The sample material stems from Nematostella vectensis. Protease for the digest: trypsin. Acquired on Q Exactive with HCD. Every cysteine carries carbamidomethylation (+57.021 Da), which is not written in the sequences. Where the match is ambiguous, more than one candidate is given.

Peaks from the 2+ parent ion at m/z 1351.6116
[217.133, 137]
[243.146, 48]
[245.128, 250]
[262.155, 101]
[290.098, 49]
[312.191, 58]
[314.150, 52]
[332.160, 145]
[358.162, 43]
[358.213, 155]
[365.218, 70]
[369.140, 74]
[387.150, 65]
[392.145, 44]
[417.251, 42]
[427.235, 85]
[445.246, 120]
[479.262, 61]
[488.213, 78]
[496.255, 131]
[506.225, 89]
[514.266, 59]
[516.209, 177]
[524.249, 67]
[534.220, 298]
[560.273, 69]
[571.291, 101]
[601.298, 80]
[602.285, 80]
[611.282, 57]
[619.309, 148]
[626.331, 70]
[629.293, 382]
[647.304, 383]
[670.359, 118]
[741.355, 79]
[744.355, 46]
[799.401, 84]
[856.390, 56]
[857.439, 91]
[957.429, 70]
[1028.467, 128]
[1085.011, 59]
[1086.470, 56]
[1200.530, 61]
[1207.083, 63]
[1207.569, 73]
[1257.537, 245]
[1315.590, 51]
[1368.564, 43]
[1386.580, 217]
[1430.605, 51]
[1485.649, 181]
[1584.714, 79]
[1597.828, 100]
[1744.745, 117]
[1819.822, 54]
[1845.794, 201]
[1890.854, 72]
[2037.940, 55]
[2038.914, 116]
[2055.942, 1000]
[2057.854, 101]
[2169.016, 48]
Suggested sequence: SDSPFLPITCVVEGNETDDFNKAF (prob. 90%)
Elemental formula: C119H176N28O42S; Calculated monoisotopic mass: 2701.2218 Da; Intensity explained: 79%; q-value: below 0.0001; Protein match: Gelsolin-like domain-containing protein (NEMVEDRAFT_v1g98719, A7RZ87); Position in protein: 348-371; Taxon: Nematostella vectensis; Order taken from the database: S1-S3, G14-N15, K22-F24
Assigned peaks:
PF-CO internal: 217.133
NK internal: 243.146
PF internal: 245.128
b(3): 290.098
PIT internal: 312.191
SPF-H2O internal: 314.150
SPF internal: 332.160
PFL internal: 358.213
y(3): 365.218
b(4)-H2O: 369.140
b(4): 387.150
SPFL internal: 445.246
y(4): 479.262
CVVE internal: 488.213
a(5): 506.225
b(5)-H2O: 516.209
b(5): 534.220
PITCV internal: 571.291
a(6): 619.309
y(5): 626.331
b(6)-H2O: 629.293
b(6): 647.304
PITCVV internal: 670.359
y(6): 741.355
b(7): 744.355
y(7): 856.390
b(8): 857.439
y(8): 957.429
y(18)++: 1028.467
y(19)++: 1085.011
y(9): 1086.470
y(11): 1257.537
y(12)-H2O: 1368.564
y(12): 1386.580
y(13): 1485.649
y(14): 1584.714
y(15): 1744.745
y(16): 1845.794
y(18)-NH3: 2038.914
y(18): 2055.942
y(19): 2169.016